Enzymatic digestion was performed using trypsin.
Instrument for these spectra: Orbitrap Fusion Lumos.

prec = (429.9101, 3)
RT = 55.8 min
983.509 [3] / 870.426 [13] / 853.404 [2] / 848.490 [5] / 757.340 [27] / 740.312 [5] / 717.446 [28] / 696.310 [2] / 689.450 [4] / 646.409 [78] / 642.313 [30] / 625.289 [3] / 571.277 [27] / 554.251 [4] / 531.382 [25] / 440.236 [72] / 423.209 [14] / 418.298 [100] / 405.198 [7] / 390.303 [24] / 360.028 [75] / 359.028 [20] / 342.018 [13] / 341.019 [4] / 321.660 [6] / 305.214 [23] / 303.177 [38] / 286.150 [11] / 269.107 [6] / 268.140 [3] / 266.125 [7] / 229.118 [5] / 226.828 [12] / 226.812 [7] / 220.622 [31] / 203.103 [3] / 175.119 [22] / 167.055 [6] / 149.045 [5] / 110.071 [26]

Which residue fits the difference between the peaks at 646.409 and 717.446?
The gap is 71.037, which matches alanine (A), residue mass 71.037.

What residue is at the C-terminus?
Residue: arginine (R).

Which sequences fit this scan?
[+304.2071]-LLDAMHQR
Confidence: near certain

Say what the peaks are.
immonium H 110.071, y1 175.119, y3++ 220.622, internal LD 229.118, internal HQ 266.125, internal MH 269.107, y2-NH3 286.150, y2 303.177, tag ion 305.214, y5++ 321.660, a1 390.303, b1 418.298, y3-NH3 423.209, y3 440.236, b2 531.382, y4-NH3 554.251, y4 571.277, y5-NH3 625.289, y5 642.313, b3 646.409, a4 689.450, b4 717.446, y6-NH3 740.312, y6 757.340, b5 848.490, y7-NH3 853.404, y7 870.426

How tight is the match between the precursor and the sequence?
The deviation from the calculated m/z of 429.9103 is -0.4 ppm.